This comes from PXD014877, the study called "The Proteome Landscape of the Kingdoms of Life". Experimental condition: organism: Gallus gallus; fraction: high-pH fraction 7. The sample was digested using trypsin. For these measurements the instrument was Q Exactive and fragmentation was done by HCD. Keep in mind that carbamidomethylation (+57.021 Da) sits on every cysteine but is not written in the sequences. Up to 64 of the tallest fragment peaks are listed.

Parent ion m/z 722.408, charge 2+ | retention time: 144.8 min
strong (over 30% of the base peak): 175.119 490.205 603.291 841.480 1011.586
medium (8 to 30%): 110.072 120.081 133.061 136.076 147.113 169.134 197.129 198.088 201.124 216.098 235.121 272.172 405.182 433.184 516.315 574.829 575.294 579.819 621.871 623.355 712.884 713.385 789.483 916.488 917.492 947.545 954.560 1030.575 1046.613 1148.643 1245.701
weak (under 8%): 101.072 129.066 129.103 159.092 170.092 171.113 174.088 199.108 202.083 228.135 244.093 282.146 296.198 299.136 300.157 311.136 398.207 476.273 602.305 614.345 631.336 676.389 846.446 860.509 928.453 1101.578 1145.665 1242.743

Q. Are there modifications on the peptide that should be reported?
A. Negative.

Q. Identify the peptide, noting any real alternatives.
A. NSPVVSALTVELSK
Confidence: very strong, 99%

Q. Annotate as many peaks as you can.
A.
y9	947.545
y10	1046.613
y12++	621.871
y1	147.113
y8	860.509
y4	476.273
y12	1242.743
y6	676.389
y1-H2O	129.103
b2	202.083
b4	398.207
a2	174.088
b3	299.136

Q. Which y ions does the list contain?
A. y1, y4, y6, y8, y9, y10 and y12.